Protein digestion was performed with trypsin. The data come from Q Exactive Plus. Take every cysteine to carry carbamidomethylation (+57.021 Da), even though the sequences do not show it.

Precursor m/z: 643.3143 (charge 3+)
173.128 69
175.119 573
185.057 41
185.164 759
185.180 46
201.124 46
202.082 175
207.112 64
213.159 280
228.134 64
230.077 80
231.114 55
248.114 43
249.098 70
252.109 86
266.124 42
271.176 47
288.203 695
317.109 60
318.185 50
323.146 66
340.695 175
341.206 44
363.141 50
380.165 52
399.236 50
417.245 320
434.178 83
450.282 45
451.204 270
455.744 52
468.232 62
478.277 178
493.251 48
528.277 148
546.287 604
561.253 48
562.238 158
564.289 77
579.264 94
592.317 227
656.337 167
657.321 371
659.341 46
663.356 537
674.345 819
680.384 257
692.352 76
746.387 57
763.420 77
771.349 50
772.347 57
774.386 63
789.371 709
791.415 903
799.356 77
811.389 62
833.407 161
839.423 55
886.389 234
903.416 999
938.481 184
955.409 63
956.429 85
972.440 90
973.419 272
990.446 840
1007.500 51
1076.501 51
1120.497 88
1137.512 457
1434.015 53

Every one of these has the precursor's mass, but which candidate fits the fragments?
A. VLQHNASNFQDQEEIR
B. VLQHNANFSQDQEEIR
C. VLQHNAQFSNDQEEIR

Candidate C. b and y ion matches: 10 for A, 10 for B and 15 for C.

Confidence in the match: very high
Fragment assignments:
175.119 y1
185.164 a2
202.082 int. SN
213.159 b2
230.077 int. ND
252.109 int. HN
266.124 int. QH
271.176 y2-NH3
288.203 y2
317.109 int. SND
323.146 int. HNA
380.165 int. QHN
399.236 y3-H2O
417.245 y3
450.282 a4
451.204 int. QHNA
478.277 b4
493.251 int. LQHN
528.277 y4-H2O
546.287 y4
592.317 b5
656.337 y5-H2O
657.321 y5-NH3
663.356 b6
674.345 y5
763.420 a7
772.347 y6-NH3
774.386 b7-NH3
789.371 y6
791.415 b7
886.389 y7-NH3
903.416 y7
938.481 b8
972.440 y8-H2O
973.419 y8-NH3
990.446 y8
1007.500 b9-H2O
1120.497 y9-NH3
1137.512 y9